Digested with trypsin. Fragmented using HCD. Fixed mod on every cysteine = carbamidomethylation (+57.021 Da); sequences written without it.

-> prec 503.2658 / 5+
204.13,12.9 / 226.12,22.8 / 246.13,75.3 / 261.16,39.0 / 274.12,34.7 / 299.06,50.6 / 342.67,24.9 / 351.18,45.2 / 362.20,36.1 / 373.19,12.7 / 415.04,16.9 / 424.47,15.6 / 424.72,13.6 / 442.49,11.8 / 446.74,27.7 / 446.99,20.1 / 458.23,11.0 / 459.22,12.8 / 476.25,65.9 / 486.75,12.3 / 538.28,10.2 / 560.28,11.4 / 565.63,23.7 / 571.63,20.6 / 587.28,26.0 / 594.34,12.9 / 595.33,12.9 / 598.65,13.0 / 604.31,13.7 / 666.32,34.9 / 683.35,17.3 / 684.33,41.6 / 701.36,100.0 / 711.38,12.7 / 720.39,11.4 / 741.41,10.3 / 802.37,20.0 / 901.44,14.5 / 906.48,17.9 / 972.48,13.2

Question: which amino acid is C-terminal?
Lysine, K.

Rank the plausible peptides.
CLVEKGDVAFVKHQTVPQNTGGK (prob. 99%)

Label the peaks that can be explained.
y7 (701.36); a2 (246.13); y5 (476.25); y7++ (351.18); y7-NH3 (684.33); y3 (261.16); y4 (362.20); b2 (274.12); y6-NH3 (587.28); y7-NH3++ (342.67); internal PQ (226.12); b15+++ (571.63); b7 (802.37); b16++ (906.48); y7-H2O (683.35); b8 (901.44); y6 (604.31); b9 (972.48); y2 (204.13); y5-NH3 (459.22); b3 (373.19); b9++ (486.75); b10++ (560.28); y5-H2O (458.23)

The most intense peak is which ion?
The peak at m/z 701.36 is assigned to y7, which represents the last 7 residues (PQNTGGK), charge 1+.

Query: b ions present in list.
b2, b3, b7, b8, b9, b10, b15 and b16.

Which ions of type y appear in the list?
y2, y3, y4, y5, y6 and y7.

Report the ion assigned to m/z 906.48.
That peak, m/z 906.48, is b16++: the first 16 residues (CLVEKGDVAFVKHQTV), charge 2+.